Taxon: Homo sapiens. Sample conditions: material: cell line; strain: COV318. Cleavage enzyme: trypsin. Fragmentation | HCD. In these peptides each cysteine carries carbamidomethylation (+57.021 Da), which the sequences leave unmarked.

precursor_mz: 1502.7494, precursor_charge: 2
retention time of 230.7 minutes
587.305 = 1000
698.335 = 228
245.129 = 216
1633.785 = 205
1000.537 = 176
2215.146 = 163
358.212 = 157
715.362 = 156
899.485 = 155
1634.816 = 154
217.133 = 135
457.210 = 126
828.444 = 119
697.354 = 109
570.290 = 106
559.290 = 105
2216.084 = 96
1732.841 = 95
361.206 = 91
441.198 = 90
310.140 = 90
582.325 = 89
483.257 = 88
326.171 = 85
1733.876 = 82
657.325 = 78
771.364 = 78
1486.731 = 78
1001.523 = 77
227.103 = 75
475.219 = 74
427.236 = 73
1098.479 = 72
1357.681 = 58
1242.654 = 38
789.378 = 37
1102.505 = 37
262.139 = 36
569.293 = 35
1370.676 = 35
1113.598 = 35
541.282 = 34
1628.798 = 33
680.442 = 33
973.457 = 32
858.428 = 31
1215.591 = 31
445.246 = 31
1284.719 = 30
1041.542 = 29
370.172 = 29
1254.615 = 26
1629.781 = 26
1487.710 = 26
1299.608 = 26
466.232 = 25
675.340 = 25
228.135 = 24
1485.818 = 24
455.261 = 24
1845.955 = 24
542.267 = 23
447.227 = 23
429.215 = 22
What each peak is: 217.133 int(PF-CO), 227.103 int(PE), 228.135 int(NL), 245.129 int(PF), 262.139 y2, 310.140 b3-H2O, 326.171 int(PEV), 358.212 int(PFL), 361.206 y3, 370.172 int(NPGT), 441.198 int(PEVD), 445.246 int(PFLS), 447.227 a4, 457.210 b4-H2O, 475.219 b4, 483.257 int(PGTNL), 559.290 int(PFLSN), 569.293 y5-H2O, 570.290 b5-H2O, 582.325 int(PGTNLV), 587.305 y5, 657.325 b6-H2O, 675.340 b6, 697.354 y6-H2O, 698.335 y6-NH3, 715.362 y6, 771.364 b7-H2O, 789.378 b7, 828.444 y7, 858.428 y15-NH3 2+, 899.485 y8, 1000.537 y9, 1113.598 y10, 1242.654 y11, 1254.615 b12-NH3, 1357.681 y12, 1370.676 b13, 1486.731 y13, 1628.798 b15-H2O, 1629.781 b15-NH3, 1633.785 y14, 1732.841 y15, 1845.955 y16, 2215.146 y20
Ranking:
- ETPFLSNPGTNLVFEDEITALQPEVDK via the M+1 peak | 90%
PTMs: none
Calculated monoisotopic mass: 3002.4761 Da
Matched intensity: 83%
From protein: 5'-nucleotidase (NT5E, P21589)
Protein positions: 180-206
Organism: Homo sapiens
Order not shown by the fragments: E1-F4, L5-S6, P8-N11, P23-E24, D26-K27